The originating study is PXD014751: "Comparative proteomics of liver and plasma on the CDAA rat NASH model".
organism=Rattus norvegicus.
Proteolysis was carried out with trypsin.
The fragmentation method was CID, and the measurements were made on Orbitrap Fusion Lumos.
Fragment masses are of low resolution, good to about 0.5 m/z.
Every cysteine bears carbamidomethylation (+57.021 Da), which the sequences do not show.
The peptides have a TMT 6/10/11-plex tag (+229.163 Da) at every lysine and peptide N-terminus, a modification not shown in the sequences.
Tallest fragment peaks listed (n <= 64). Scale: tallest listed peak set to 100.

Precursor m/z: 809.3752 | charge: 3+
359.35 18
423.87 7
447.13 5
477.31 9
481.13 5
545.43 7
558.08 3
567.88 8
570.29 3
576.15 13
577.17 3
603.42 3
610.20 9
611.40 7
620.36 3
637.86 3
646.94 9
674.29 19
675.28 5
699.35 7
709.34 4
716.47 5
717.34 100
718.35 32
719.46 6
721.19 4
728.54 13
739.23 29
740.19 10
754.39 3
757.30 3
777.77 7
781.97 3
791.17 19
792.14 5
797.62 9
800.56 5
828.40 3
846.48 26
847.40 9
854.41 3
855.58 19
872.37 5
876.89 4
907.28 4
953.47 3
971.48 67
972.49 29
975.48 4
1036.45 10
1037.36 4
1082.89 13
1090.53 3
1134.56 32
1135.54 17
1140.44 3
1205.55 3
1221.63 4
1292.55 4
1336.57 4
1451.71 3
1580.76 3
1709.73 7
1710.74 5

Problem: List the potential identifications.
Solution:
* EGEEPTVYSDDEEPKDE, probability 0.99

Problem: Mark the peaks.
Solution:
| m/z | ion |
|---|---|
| 359.35 | y4++ or b1 |
| 423.87 | y5++ |
| 545.43 | b3 |
| 567.88 | b8++ |
| 620.36 | y3 |
| 637.86 | y9-H2O++ |
| 646.94 | y9++ |
| 674.29 | b4 |
| 675.28 | b4 M+1 |
| 699.35 | y4-H2O |
| 717.34 | y4 |
| 718.35 | y4 M+1 |
| 728.54 | y10++ |
| 777.77 | y11++ |
| 781.97 | b12-H2O++ |
| 791.17 | b12++ |
| 846.48 | y5 |
| 847.40 | y5 M+1 |
| 854.41 | b6-H2O |
| 855.58 | b13++ |
| 872.37 | b6 |
| 876.89 | y13++ |
| 953.47 | b7-H2O |
| 971.48 | b7 |
| 972.49 | b7 M+1 |
| 975.48 | y6 |
| 1082.89 | b15++ |
| 1090.53 | y7 |
| 1134.56 | b8 |
| 1135.54 | b8 M+1 |
| 1205.55 | y8 |
| 1221.63 | b9 |
| 1292.55 | y9 |
| 1336.57 | b10 |
| 1451.71 | b11 |
| 1580.76 | b12 |
| 1709.73 | b13 |
| 1710.74 | b13 M+1 |

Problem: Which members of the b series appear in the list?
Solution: b3, b4, b6, b7, b8, b9, b10, b11, b12, b13 and b15.